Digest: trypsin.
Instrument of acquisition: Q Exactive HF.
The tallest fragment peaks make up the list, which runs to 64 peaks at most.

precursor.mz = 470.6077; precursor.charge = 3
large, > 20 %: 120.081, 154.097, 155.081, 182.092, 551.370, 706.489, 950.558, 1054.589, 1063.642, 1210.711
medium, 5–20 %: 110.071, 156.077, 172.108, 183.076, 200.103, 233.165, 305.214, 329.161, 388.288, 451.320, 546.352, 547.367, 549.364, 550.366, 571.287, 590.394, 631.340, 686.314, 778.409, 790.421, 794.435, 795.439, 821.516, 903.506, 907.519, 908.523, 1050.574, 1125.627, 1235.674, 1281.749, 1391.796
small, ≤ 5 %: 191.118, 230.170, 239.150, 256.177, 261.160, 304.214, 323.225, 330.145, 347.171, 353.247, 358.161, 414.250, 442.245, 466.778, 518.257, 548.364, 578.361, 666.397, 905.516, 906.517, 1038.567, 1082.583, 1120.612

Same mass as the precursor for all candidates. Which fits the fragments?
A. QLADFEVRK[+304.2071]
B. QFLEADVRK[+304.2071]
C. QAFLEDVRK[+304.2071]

C, which is QAFLEDVRK[+304.2071]. Series b and y, matched ions: 4 for A, 6 for B and 10 for C.

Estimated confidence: 0.99
Ion assignments:
120.081  imm. F
172.108  a2+
182.092  b2-H2O+
183.076  b2-NH3+
200.103  b2+
233.165  internal FL-CO
256.177  internal VR
261.160  internal FL
304.214  y2++
305.214  whole tag
329.161  b3-H2O+
330.145  b3-NH3+
347.171  b3+
358.161  internal LED
442.245  b4-H2O+
451.320  y1+
466.778  y5-H2O++
571.287  b5-H2O+
590.394  y2-NH3+
686.314  b6-H2O+
706.489  y3+
821.516  y4+
950.558  y5+
1063.642  y6+
1210.711  y7+
1281.749  y8+